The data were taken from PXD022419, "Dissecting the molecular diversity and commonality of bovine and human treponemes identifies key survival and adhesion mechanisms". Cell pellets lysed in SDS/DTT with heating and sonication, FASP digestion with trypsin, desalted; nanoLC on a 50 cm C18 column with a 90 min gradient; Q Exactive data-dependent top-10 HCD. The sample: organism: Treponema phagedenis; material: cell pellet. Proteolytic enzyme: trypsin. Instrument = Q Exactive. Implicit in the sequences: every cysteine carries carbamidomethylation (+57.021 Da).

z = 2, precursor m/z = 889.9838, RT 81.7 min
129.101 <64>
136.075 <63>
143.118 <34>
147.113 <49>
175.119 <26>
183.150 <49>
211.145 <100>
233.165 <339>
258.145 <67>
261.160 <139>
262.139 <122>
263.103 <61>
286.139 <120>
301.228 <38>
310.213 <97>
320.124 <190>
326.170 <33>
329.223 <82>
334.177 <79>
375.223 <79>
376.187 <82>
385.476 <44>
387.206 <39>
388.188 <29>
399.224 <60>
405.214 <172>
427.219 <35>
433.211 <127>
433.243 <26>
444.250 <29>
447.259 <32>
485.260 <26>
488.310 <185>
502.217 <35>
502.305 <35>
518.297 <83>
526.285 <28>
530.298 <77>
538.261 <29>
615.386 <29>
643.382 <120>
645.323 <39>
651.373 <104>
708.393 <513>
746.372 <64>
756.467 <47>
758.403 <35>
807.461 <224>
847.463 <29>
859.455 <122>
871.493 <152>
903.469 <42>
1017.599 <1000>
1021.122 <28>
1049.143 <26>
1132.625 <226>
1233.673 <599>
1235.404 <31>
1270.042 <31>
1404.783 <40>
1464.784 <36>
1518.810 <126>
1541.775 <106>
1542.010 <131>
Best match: IFDGITDPLVGYLIDK (prob. 99%)
Explained intensity: 76%; Measured neutral mass: 1777.953 Da; Order taken from the database: I1-F2, P8-L9
Peak labels: y1 147.113 | y2 262.139 | y3 375.223 | y4 488.310 | y5 651.373 | y6 708.393 | y7 807.461 | y9 1017.599 | y10 1132.625 | y11 1233.673 | y14 1518.810 | b2 261.160 | b3 376.187 | b4 433.211 | y1-18 129.101 | a2 233.165 | a4 405.214 | internal PL-28 183.150 | internal PL 211.145 | internal FD 263.103 | internal DGI 286.139 | internal PLV 310.213 | internal FDG 320.124 | internal DPL 326.170 | internal GYL 334.177 | internal ITDP 427.219 | internal LVGY 433.243 | internal GYLI 447.259 | internal PLVGY 530.298 | internal PLVGYL 643.382 | imm. Y 136.075